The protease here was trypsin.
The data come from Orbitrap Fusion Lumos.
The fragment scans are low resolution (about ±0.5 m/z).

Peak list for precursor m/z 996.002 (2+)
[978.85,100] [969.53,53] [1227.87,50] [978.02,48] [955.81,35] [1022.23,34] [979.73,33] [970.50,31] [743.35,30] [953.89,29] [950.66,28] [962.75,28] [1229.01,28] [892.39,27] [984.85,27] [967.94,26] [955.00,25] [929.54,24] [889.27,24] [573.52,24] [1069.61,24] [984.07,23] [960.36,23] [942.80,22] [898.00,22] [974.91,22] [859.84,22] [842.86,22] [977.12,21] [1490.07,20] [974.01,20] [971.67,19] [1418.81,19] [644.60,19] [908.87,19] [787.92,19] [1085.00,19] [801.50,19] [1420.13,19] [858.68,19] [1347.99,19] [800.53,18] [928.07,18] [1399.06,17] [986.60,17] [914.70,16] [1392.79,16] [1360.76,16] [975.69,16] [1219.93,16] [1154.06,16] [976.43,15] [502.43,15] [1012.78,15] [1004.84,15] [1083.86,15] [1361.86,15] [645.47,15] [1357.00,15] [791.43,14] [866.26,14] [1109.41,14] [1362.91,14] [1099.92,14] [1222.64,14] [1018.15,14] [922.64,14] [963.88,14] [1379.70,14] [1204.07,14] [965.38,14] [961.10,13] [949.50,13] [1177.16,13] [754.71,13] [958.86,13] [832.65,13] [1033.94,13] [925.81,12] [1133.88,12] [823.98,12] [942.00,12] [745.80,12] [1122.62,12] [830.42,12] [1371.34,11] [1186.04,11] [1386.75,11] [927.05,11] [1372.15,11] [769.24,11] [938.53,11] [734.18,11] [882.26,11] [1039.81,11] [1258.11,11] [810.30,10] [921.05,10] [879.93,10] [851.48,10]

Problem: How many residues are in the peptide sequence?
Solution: Its length is 18 residues.

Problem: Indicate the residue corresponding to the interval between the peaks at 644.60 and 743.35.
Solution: The spacing of 98.75 matches valine (V), whose residue mass is 99.07.

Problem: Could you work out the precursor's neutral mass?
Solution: The value is 1989.989 Da, the product of (m/z − 1.00728) and 2.

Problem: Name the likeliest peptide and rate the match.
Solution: {"FEDDKEGSLQVVAAPMVR": "99%"}

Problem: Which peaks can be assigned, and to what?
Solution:
ion	m/z
y4+	502.43
y5+ +A	573.52
y6+ +A	644.60
y7+ +V	743.35
y10+ +LQV	1083.86
y12+ +GS	1227.87
b13+	1418.81
y12+ M+1	1229.01

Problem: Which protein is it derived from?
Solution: PsbP C-terminal domain-containing protein (SELMODRAFT_176658, D8S3X2), residues 138 to 155 (shared; other genes: 1).

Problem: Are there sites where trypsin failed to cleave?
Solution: 1, on the C-terminal side of K5.

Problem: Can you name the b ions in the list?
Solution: b13.